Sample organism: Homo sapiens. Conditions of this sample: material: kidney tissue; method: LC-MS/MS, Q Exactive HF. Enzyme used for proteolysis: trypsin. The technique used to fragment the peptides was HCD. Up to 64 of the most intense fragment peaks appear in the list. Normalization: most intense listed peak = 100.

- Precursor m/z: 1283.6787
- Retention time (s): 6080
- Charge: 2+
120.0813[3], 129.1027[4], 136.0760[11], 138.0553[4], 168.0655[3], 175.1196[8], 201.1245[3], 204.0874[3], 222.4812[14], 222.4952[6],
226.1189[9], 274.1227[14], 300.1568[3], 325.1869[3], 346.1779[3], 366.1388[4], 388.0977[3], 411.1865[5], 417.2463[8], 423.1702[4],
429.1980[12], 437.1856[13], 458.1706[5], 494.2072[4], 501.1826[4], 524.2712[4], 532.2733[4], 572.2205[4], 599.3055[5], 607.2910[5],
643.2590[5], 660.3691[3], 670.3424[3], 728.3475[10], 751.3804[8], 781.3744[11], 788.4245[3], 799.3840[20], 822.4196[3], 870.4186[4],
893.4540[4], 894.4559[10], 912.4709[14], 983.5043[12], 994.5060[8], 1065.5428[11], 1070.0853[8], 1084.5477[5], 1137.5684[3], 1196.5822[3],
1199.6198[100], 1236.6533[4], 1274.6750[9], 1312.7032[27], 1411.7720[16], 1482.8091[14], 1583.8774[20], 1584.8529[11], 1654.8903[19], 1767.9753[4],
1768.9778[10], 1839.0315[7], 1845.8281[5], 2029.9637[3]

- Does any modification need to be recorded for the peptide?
  No.

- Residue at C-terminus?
  It is arginine (R).

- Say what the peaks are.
    175.1196 y1
  226.1189 internal PQ
  300.1568 internal IAD
  411.1865 b4-H2O
  417.2463 y3
  429.1980 b4
  524.2712 b5-H2O
  532.2733 y4
  599.3055 b6
  660.3691 y5
  728.3475 b7
  781.3744 b8-H2O
  788.4245 y6
  799.3840 b8
  894.4559 b9-H2O
  912.4709 b9
  983.5043 b10
  1084.5477 b11
  1199.6198 y9
  1236.6533 b13-H2O
  1274.6750 p-H2O++
  1312.7032 y10
  1411.7720 y11
  1482.8091 y12
  1654.8903 y14
  1767.9753 y15
  1839.0315 y16

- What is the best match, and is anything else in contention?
  * EIADLGEALATAVIPQWQKDELR | near certain, 99%